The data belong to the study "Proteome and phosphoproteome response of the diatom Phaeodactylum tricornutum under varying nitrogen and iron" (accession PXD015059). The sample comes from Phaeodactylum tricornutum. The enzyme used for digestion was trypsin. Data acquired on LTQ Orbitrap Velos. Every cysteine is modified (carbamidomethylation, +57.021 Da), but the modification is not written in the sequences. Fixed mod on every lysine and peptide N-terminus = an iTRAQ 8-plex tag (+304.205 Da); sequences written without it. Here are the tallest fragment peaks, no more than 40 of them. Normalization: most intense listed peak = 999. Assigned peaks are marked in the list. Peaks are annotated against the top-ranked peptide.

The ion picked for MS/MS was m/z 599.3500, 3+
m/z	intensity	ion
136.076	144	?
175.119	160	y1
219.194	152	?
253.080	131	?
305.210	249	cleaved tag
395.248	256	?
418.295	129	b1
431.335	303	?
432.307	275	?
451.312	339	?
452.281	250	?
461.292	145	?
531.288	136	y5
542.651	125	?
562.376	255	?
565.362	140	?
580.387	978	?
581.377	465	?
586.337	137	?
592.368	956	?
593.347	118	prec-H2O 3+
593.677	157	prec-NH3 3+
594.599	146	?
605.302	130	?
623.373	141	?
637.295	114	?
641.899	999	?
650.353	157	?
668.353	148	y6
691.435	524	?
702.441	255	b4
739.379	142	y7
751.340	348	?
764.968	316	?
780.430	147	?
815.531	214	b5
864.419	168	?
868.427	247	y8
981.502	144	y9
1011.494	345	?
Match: ILGNILEAHAVGER
Estimated confidence: 0.99
Mods: only the fixed ones | Intensity explained: 20% | Source protein: VWFA domain-containing protein (PHATRDRAFT_50058, B7GCS5) | Protein's organism: Phaeodactylum tricornutum | Measured neutral mass: 1795.028 Da